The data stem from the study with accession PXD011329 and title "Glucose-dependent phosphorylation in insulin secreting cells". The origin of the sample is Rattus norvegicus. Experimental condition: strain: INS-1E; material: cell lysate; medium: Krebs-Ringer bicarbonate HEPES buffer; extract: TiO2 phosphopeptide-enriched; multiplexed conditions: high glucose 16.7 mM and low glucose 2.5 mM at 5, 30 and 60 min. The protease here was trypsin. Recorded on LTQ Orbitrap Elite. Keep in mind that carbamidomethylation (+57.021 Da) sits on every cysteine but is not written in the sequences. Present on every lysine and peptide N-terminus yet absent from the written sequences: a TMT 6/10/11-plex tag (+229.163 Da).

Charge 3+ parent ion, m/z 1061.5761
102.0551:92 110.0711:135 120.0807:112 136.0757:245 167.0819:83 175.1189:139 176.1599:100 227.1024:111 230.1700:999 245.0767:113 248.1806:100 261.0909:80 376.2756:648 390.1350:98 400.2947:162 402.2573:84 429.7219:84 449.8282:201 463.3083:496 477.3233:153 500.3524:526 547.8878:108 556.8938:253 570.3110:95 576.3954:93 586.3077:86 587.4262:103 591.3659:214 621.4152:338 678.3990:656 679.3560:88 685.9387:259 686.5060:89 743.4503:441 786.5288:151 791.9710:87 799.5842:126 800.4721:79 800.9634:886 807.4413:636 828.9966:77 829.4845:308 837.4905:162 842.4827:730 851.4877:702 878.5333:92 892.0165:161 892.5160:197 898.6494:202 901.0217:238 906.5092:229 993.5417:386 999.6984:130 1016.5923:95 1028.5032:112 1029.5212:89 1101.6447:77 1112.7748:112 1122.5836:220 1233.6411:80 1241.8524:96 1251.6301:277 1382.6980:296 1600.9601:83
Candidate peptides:
  KVLVTIEEDDTVMEESVESQSK - 0.99
Monoisotopic mass: 3181.6884 Da; Explained intensity: 75%; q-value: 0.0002
Fragment ions:
- cleaved tag, 230.1700
- b(10)++, 800.9634
- b(11)-H2O++, 842.4827
- b(11)++, 851.4877
- y(4), 678.3990
- y(1), 376.2756
- y(5), 807.4413
- b(5)++, 500.3524
- y(2), 463.3083
- b(9)++, 743.4503
- y(7), 993.5417
- b(7)++, 621.4152
- y(9), 1251.6301
- b(8)++, 685.9387
- b(6)++, 556.8938
- b(12)++, 901.0217
- y(6), 906.5092
- y(8), 1122.5836
- y(3), 591.3659
- b(4), 898.6494
- b(4)++, 449.8282
- b(12)-NH3++, 892.5160
- b(3)++, 400.2947
- b(12)-H2O++, 892.0165
- b(5), 999.6984
- b(3), 799.5842
- ED internal, 245.0767
- b(6), 1112.7748
- b(6)-H2O++, 547.8878
- b(1), 587.4262
- MEE internal, 390.1350
- E immonium, 102.0551
- ME internal, 261.0909